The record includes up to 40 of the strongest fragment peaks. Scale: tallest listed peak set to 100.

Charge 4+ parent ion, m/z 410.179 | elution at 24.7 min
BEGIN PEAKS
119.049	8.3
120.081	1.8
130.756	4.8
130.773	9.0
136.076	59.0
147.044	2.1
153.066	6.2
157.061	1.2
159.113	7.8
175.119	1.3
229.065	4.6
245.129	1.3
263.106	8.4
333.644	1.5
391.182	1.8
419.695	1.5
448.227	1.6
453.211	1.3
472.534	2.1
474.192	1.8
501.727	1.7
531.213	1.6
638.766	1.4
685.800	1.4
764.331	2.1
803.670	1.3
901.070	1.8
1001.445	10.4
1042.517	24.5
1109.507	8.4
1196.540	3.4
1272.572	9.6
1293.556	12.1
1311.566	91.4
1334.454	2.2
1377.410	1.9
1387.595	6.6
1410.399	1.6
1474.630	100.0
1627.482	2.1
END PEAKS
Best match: YSDRDGYGRDRDY
Match confidence: 99%
Competing matches: n/a
Modified residues: none | Share of listed intensity explained: 47% | Bonds covered: 6 of 12 | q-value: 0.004 | Precursor neutral mass: 1636.687 Da | Order not fixed by the main ion series: R4-D5, G6-Y7, G8-D10, R11-Y13
Annotation:
136.08 imm(Y)
391.18 y6 2+
453.21 y3
474.19 int(SDRD)
764.33 y6-NH3
1001.45 y8
1272.57 y10
1387.60 y11
1474.63 y12

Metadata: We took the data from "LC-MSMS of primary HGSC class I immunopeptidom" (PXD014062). Sample organism: Homo sapiens. Tumor homogenized in CHAPS lysis buffer; MHC class I peptides immunoprecipitated with W6/32 antibody beads, dried; nano-LC C18 56-min gradient on Q Exactive HF, data-dependent top-20 MS/MS. Recorded for this sample: material: ovarian tumor tissue; clinical group: high-grade serous ovarian carcinoma; extract: MHC class I immunoprecipitated peptides (W6/32). The analysis was done without digesting the sample with a protease. Mass spectrometer used: Q Exactive HF.